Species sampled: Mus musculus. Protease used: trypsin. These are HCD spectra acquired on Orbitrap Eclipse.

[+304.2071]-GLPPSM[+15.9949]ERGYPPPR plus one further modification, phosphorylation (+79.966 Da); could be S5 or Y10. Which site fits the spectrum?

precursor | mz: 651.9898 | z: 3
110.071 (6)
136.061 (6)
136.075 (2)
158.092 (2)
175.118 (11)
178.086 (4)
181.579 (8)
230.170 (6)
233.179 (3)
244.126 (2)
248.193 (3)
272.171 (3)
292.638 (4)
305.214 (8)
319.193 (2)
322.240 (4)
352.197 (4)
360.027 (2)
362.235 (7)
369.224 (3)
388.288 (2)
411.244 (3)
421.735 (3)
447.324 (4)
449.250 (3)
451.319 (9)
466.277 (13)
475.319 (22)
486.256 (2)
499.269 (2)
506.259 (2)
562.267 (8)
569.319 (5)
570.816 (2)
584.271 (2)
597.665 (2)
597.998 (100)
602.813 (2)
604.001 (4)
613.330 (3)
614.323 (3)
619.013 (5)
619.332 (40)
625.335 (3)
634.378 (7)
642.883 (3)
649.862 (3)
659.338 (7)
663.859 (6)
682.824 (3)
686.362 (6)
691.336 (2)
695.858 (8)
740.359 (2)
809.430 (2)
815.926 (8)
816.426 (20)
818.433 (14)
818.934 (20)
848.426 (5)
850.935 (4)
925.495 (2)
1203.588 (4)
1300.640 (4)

S5 carries the modification: [+304.2071]-GLPPS[+79.9663]M[+15.9949]ERGYPPPR. The evidence from y_7 2+ at 421.735, y_8 2+ at 486.256 and y_6 at 686.362 fits S5 and not Y10.

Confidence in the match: confident
Annotation:
m/z 619.332: precursor-H3PO4 3+
m/z 475.319: b_2
m/z 466.277: y_4
m/z 175.118: y_1
m/z 305.214: intact tag
m/z 695.858: b_10-H3PO4 2+
m/z 362.235: b_1
m/z 686.362: y_6
m/z 447.324: a_2
m/z 352.197: y_3-NH3
m/z 449.250: y_4-NH3
m/z 614.323: b_9-H3PO4 2+
m/z 369.224: y_3
m/z 421.735: y_7 2+
m/z 272.171: y_2
m/z 158.092: y_1-NH3
m/z 136.075: Y immonium
m/z 691.336: y_12-H3PO4 2+
m/z 486.256: y_8 2+